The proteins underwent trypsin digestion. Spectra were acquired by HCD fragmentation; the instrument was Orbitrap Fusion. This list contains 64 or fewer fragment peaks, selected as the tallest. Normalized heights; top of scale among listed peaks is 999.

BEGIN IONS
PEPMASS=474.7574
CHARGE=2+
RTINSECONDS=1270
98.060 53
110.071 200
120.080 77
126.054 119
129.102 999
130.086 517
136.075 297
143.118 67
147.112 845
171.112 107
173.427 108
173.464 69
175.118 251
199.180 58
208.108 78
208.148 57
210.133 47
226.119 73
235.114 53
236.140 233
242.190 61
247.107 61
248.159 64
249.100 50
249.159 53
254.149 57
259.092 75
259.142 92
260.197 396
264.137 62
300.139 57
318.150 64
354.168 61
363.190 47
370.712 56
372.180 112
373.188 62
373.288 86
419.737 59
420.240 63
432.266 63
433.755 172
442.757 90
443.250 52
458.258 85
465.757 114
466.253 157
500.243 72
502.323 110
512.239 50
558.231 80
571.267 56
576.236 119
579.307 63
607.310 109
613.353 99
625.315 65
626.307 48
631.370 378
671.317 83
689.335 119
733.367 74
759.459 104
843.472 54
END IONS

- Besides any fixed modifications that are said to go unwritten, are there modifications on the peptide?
  Yes, acetylation on the N-terminus and oxidation on M1.

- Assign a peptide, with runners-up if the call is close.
  (ac)-M(ox)KEEILK
How sure: confident, 99%

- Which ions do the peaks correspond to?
  129.102 is y(1)-H2O, 130.086 is y(1)-NH3, 147.112 is y(1), 254.149 is b(2)-CH4SO, 260.197 is y(2), 300.139 is b(2)-H2O, 318.150 is b(2), 354.168 is EEI-H2O internal, 372.180 is EEI internal, 373.288 is y(3), 442.757 is parent-CH4SO^2, 465.757 is parent-H2O^2, 466.253 is parent-NH3^2, 502.323 is y(4), 512.239 is b(4)-CH4SO, 558.231 is b(4)-H2O, 576.236 is b(4), 613.353 is y(5)-H2O, 631.370 is y(5), 671.317 is b(5)-H2O, 759.459 is y(6)